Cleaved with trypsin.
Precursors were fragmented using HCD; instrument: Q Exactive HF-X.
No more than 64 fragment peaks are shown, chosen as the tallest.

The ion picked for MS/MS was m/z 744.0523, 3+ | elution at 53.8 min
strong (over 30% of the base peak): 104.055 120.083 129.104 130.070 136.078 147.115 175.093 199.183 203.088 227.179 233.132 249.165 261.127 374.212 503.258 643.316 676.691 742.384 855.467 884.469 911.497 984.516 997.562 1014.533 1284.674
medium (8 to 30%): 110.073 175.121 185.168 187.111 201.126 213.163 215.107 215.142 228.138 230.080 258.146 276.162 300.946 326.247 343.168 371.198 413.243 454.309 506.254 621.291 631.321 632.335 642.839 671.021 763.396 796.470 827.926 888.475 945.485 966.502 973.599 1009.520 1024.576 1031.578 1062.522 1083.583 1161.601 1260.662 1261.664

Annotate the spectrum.
y17³⁺ 676.691 | a2 175.093 | y5 643.316 | y8 984.516 | y6 742.384 | imm(Y) 136.078 | b2 203.088 | y7 855.467 | y1-H2O 129.104 | y1 147.115 | PYL internal 374.212 | y15²⁺ 884.469 | imm(M) 104.055 | y2-NH3²⁺ 130.070 | PYLE internal 503.258 | y17²⁺ 1014.533 | y11 1284.674 | y4 506.254 | PYLEQ internal 631.321 | y8-H2O 966.502 | NVE internal 343.168 | LEQ internal 371.198 | imm(H) 110.073 | y14²⁺ 827.926 | y9 1083.583 | y13²⁺ 763.396 | y2-H2O 258.146 | y11²⁺ 642.839 | y2 276.162

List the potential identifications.
#1 MAPYLEQLSNVEIVHTEEK | 0.99